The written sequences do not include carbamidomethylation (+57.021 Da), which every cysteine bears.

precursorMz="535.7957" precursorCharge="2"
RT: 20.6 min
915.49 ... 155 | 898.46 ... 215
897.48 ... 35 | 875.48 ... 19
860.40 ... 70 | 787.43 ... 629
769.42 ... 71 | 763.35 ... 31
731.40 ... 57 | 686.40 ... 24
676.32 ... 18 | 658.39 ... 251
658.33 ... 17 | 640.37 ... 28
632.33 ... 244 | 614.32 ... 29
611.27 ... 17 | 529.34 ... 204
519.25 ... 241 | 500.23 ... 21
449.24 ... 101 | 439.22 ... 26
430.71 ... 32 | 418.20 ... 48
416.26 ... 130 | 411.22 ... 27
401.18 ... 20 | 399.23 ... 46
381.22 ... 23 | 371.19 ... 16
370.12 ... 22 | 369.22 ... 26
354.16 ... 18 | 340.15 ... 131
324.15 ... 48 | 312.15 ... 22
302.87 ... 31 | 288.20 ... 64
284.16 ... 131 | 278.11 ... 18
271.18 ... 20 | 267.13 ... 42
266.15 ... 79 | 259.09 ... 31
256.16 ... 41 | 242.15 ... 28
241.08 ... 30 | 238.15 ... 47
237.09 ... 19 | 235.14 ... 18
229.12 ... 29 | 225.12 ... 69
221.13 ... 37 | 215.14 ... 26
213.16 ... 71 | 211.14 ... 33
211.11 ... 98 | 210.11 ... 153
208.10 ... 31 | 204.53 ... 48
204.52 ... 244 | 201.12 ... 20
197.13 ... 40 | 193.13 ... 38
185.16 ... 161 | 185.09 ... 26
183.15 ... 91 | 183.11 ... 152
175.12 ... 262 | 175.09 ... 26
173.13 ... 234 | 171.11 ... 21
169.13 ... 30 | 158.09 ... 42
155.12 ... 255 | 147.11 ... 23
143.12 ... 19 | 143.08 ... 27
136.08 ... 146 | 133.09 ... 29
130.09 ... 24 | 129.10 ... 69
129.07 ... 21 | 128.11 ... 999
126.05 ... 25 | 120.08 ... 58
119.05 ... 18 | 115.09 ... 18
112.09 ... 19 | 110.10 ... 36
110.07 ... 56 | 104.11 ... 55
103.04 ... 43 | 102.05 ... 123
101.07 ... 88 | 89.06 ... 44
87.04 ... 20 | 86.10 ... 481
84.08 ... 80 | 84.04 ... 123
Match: (ac)-LQEEIQLR
Probability correct: 80%
Fragment ions:
84.04: immonium E-H2O
86.10: immonium L/I
101.07: immonium Q
102.05: immonium E
112.09: immonium R-NH3
128.11: a1
158.09: y1-NH3
175.12: y1
241.08: internal-EE-H2O
242.15: internal-IQ
256.16: a2
259.09: internal-EE
266.15: b2-H2O
267.13: b2-NH3
271.18: y2-NH3
284.16: b2
288.20: y2
371.19: internal-EIQ
399.23: y3-NH3
416.26: y3
449.24: y7-H2O^2
500.23: internal-QEEI
529.34: y4
640.37: y5-H2O
658.39: y5
769.42: y6-H2O
787.43: y6
897.48: y7-H2O
898.46: y7-NH3
915.49: y7

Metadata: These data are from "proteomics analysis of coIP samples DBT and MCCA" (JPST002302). The sample is from Mus musculus. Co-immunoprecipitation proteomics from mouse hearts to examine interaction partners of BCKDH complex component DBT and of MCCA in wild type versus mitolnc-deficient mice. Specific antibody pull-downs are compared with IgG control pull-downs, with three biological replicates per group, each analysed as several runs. Digest: trypsin. Spectra from Q Exactive, fragmentation method HCD.